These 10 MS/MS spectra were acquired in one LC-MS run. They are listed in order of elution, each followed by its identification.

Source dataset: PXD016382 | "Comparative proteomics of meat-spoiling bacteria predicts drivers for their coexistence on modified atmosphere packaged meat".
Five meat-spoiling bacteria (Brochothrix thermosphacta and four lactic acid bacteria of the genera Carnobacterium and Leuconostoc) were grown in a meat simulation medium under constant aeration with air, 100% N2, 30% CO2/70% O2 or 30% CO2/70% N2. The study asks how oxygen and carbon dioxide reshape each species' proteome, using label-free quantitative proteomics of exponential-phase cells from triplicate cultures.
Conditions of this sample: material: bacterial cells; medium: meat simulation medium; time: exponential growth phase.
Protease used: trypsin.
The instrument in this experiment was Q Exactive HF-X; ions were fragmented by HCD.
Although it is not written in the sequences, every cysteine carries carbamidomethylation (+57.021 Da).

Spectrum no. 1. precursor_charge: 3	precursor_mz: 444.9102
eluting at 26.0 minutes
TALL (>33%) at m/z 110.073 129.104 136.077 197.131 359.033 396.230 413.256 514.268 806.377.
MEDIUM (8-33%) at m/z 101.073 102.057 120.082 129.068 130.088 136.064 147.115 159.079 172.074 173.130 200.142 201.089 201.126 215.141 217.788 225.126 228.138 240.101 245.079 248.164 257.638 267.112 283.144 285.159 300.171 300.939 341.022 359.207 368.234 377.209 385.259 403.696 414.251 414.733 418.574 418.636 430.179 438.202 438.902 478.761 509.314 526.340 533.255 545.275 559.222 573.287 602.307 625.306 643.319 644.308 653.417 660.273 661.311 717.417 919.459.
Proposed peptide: KGNIIYEHETK picked at isotope +1 (prob. 99%)
Intensity explained: 61% | Order not shown by the fragments: G2-N3
Ions assigned:
ion	m/z
imm. E	102.057
imm. H	110.073
y1-H2O+	129.104
y1-NH3+	130.088
imm. Y	136.077
y1+	147.115
int GN	172.074
int NI-CO	200.142
int NI	228.138
y2+	248.164
y4++	257.638
int EH	267.112
b3-NH3+	283.144
int GNI	285.159
b3+	300.171
y3+	377.209
a4+	385.259
b4-NH3+	396.230
y6++	403.696
b4+	413.256
int YEH	430.179
p-NH3+++	438.902
b5-NH3+	509.314
y4+	514.268
b5+	526.340
int YEHE	559.222
y10++	602.307
y5-H2O+	625.306
y5+	643.319
y6+	806.377
y7+	919.459

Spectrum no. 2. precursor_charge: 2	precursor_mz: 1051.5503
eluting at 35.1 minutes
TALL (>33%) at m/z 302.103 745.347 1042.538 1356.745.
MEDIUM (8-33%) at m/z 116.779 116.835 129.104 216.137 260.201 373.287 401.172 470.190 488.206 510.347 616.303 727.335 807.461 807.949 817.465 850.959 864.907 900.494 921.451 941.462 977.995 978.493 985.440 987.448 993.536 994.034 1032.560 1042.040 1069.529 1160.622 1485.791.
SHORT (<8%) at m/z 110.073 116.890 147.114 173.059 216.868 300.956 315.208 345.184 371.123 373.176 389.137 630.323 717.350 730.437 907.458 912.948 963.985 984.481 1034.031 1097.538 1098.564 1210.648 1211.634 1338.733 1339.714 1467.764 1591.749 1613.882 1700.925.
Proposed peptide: DGEVSKEPVQSQSGYHIIK picked at isotope +1 (prob. 99%)
Intensity explained: 82% | Order not shown by the fragments: P8-V9, S11-Q12, G14-Y15
Ions assigned:
ion	m/z
imm. H	110.073
y1-H2O+	129.104
y1+	147.114
b2+	173.059
int SK	216.137
y2+	260.201
b3+	302.103
int VSK	315.208
int SKE	345.184
a4+	373.176
y3+	373.287
b4+	401.172
b5-H2O+	470.190
b5+	488.206
y4+	510.347
b6+	616.303
a7+	717.350
b7-H2O+	727.335
y6+	730.437
b7+	745.347
y7+	817.465
y15++	850.959
b16++	864.907
y16++	900.494
b17++	921.451
b9+	941.462
b18++	977.995
b18++ iso1	978.493
y18++	993.536
y18++ iso1	994.034
y9+	1032.560
p-H2O++	1042.040
p-NH3++	1042.538
b10+	1069.529
y10+	1160.622
y12-H2O+	1338.733
y12-NH3+	1339.714
y12+	1356.745
y13+	1485.791
b15+	1591.749
y14+	1613.882
y15+	1700.925

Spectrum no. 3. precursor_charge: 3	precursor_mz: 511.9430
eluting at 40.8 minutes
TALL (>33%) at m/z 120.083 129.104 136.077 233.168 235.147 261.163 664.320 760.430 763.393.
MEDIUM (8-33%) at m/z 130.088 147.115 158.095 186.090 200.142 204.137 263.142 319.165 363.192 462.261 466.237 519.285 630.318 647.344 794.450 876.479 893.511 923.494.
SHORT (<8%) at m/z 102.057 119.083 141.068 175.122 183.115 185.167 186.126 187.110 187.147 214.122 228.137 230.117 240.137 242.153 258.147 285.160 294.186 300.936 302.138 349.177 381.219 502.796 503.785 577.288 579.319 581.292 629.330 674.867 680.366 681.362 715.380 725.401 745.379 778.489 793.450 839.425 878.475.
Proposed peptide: NANVEKGEILFN(deam)GK (prob. 95%)
Intensity explained: 28% | Order not shown by the fragments: N1-A2, N3-E5, G7-I9
Ions assigned:
ion	m/z
imm. E	102.057
imm. F	120.083
y1-H2O+	129.104
y1-NH3+	130.088
y1+	147.115
a2+	158.095
b2+	186.090
y2-H2O+	186.126
y2-NH3+	187.110
y2+	204.137
int ANV	285.160
y3-NH3+	302.138
y3+	319.165
y4+	466.237
y9++	503.785
y5+	579.319
y12++	674.867
y8+	878.475

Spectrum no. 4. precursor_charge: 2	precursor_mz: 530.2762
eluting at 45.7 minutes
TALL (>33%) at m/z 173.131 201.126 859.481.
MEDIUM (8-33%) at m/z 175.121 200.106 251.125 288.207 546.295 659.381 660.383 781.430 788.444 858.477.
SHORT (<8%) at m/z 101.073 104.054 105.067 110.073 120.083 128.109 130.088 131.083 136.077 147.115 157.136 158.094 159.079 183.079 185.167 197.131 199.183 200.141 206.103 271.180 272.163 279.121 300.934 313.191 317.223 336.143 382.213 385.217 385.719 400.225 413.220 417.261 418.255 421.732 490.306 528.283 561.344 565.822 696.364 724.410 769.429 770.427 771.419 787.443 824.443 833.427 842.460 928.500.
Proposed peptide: MFGYATTLR (prob. 95%)
Intensity explained: 14% | Order not shown by the fragments: none
Ions assigned:
ion	m/z
imm. M	104.054
imm. F	120.083
imm. Y	136.077
y1-NH3+	158.094
y1+	175.121
a2+	251.125
y2-NH3+	271.180
b2+	279.121
y2+	288.207
b3+	336.143
y7-H2O++	382.213
y4+	490.306
y5+	561.344
y6+	724.410
y7+	781.430
y8+	928.500

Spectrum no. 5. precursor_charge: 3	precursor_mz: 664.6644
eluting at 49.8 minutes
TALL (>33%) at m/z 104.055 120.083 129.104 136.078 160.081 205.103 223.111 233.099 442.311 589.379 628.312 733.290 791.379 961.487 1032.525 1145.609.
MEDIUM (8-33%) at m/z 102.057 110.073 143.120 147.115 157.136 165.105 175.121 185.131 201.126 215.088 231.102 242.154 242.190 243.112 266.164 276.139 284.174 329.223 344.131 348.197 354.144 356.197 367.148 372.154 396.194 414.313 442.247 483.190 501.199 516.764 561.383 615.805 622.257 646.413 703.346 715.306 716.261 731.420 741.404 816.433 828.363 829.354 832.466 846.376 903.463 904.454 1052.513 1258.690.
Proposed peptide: MTEENQIIAGLYGEGTHK picked at isotope +1 (prob. 99%)
Intensity explained: 63% | Order not shown by the fragments: M1-T2, E3-Q6, G10-L11, G13-E14, G15-T16
Ions assigned:
ion	m/z
imm. E	102.057
imm. M	104.055
imm. H	110.073
y1-H2O+	129.104
imm. Y	136.078
y1+	147.115
int IA-CO	157.136
int IA	185.131
a2+	205.103
b2-H2O+	215.088
int TE	231.102
b2+	233.099
int QI	242.154
int NQ	243.112
y2-H2O+	266.164
y2+	284.174
b3-H2O+	344.131
int ENQ-H2O	354.144
int NQI	356.197
int ENQ	372.154
y7++	396.194
y4+	442.247
int EENQ	501.199
y10++	516.764
y6+	628.312
b6-NH3+	716.261
b6+	733.290
y7+	791.379
b7-H2O+	828.363
b7-NH3+	829.354
b7+	846.376
y9+	961.487
y10+	1032.525
y11+	1145.609
y12+	1258.690

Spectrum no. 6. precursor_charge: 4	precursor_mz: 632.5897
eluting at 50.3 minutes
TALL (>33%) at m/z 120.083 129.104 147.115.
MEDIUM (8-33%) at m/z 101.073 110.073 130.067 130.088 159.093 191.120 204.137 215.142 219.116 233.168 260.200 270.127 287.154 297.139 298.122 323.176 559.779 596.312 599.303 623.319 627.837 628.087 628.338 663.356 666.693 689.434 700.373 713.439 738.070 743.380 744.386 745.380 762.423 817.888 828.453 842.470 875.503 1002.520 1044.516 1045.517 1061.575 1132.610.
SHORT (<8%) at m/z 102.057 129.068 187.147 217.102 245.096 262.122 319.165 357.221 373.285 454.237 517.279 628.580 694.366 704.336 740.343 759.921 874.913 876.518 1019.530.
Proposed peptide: QWLTDNIHQYGSLKEPNELIK picked at isotope +1 (prob. 98%)
Intensity explained: 44% | Order not shown by the fragments: Q1-W2, D5-I7, Q9-K14, P16-E18
Ions assigned:
ion	m/z
a1+	101.073
imm. E	102.057
imm. H	110.073
y1-H2O+	129.104
y1-NH3+	130.088
y1+	147.115
imm. W	159.093
y3++	187.147
y2+	260.200
a2+	287.154
b2-H2O+	297.139
b2-NH3+	298.122
y6++	357.221
y3+	373.285
int PNEL	454.237
b9-H2O++	559.779
p-H2O++++	627.837
p-NH3++++	628.087
p-NH3++++ iso1	628.338
y17+++	666.693
y18+++	700.373
y19+++	738.070
b6-H2O+	740.343
y13++	759.921
y14++	828.453
y7+	842.470

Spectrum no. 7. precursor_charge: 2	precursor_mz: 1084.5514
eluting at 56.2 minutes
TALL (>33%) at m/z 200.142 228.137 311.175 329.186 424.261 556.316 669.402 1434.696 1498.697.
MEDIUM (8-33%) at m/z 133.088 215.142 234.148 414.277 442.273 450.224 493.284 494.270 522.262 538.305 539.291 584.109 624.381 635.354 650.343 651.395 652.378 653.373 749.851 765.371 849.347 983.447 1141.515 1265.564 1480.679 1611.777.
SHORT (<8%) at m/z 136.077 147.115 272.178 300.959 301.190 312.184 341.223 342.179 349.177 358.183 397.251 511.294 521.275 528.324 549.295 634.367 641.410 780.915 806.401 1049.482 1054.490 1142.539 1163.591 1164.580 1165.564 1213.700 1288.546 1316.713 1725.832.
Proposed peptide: NITLNIPLM(ox)SASMDTVTDSK picked at isotope +1 (prob. 99%)
Intensity explained: 81% | Order not shown by the fragments: N1-I2, P7-L8, S12-M13
Ions assigned:
ion	m/z
y1+	147.115
a2+	200.142
int IT	215.142
b2+	228.137
y2+	234.148
a3+	301.190
b3-H2O+	311.175
b3+	329.186
int LNI	341.223
y3+	349.177
int PLM(ox)	358.183
a4+	414.277
b4-H2O+	424.261
b4+	442.273
y4+	450.224
a5+	528.324
b5-H2O+	538.305
b5-NH3+	539.291
y5+	549.295
b5+	556.316
a6+	641.410
y6+	650.343
b6-H2O+	651.395
b6-NH3+	652.378
b6+	669.402
y14++	749.851
y7+	765.371
y15++	806.401
y9+	983.447
y10+	1054.490
y11+	1141.515
y12+	1288.546
y14-CH4SO+	1434.696
y14-H2O+	1480.679
y14+	1498.697
y15+	1611.777
y16+	1725.832

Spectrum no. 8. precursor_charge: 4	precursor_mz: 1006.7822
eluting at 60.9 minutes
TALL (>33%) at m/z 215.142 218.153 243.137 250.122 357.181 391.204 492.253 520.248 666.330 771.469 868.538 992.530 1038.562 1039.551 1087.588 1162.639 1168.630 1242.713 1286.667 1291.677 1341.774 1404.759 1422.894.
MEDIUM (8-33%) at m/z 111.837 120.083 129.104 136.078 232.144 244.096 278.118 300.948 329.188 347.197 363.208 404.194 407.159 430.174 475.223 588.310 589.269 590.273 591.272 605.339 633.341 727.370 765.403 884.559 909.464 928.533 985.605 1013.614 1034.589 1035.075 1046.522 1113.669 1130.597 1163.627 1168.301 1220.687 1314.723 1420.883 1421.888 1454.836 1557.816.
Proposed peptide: LENYLEFPDICPHGGVIPDKDGTIVEQTLPTLIEAK picked at isotope +2 (prob. 90%)
Intensity explained: 51% | Order not shown by the fragments: L1-E2, P8-C11, P12-D19, K20-I24, P30-I33, A35-K36
Ions assigned:
ion	m/z
imm. F	120.083
y1-H2O+	129.104
imm. Y	136.078
a2+	215.142
y2+	218.153
b2+	243.137
a3+	329.188
y3+	347.197
b3+	357.181
int NYL	391.204
int ENY	407.159
a4+	492.253
b4+	520.248
a5+	605.339
b5+	633.341
y7+	771.469
y8+	884.559
y17++	928.533
y9+	985.605
y29+++	1038.562
y30+++	1087.588
y10+	1113.669
y31+++	1130.597
y32+++	1168.301
y32+++ iso1	1168.630
y11+	1242.713
y25++	1314.723
y12+	1341.774

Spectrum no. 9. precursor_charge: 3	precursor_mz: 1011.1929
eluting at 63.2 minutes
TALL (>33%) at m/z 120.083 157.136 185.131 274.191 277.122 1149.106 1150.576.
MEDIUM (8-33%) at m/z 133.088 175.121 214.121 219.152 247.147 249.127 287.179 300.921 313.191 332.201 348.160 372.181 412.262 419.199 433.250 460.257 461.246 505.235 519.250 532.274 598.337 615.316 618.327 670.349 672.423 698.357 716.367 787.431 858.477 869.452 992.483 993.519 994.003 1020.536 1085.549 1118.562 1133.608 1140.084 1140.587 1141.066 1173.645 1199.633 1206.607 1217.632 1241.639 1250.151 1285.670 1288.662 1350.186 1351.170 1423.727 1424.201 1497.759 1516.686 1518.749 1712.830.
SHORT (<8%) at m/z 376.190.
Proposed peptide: AIFEATTPTISSVGHETDTTIADLVADVR picked at isotope +1 (prob. 99%)
Intensity explained: 60% | Order not shown by the fragments: A1-I2, P8-I10, S11-D18, T19-I21, L24-V25, A26-D27
Ions assigned:
ion	m/z
imm. F	120.083
a2+	157.136
y1+	175.121
b2+	185.131
int FE-CO	249.127
y2+	274.191
int FE	277.122
b3+	332.201
int FEA	348.160
a4+	433.250
y4+	460.257
b4+	461.246
b5+	532.274
b6-H2O+	615.316
y6+	672.423
b7-H2O+	716.367
y7+	787.431
y8+	858.477
y19++	993.519
y22-H2O++	1140.084
y22-NH3++	1140.587
y22++	1149.106
y11+	1173.645
y23++	1199.633
y24-NH3++	1241.639
y24++	1250.151
y25++	1285.670
y26++	1350.186
y27++	1423.727

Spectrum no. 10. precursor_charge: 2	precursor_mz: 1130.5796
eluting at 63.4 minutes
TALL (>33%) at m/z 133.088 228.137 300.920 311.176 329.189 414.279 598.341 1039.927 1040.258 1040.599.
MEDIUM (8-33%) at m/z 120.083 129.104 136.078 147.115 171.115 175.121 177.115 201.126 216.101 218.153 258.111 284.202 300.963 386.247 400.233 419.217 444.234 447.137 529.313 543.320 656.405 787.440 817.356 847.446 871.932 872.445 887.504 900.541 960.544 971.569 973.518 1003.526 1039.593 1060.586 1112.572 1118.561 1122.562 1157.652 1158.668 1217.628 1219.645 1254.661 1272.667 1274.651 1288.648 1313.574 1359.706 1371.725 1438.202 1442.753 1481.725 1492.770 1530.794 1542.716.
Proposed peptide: VAICGGGDSAVDWALMLEPVAK picked at isotope +1 (prob. 99%)
Intensity explained: 31% | Order not shown by the fragments: V1-A2, G5-S9, P19-V20
Ions assigned:
ion	m/z
y1-H2O+	129.104
y1+	147.115
b2+	171.115
y2-NH3+	201.126
y2+	218.153
b3+	284.202
y4+	414.279
b4+	444.234
y5+	543.320
y6+	656.405
y7+	787.440
b9+	817.356
y8+	900.541
y9+	971.569
y10+	1157.652
y11-H2O+	1254.661
y11+	1272.667
y12+	1371.725
y13+	1442.753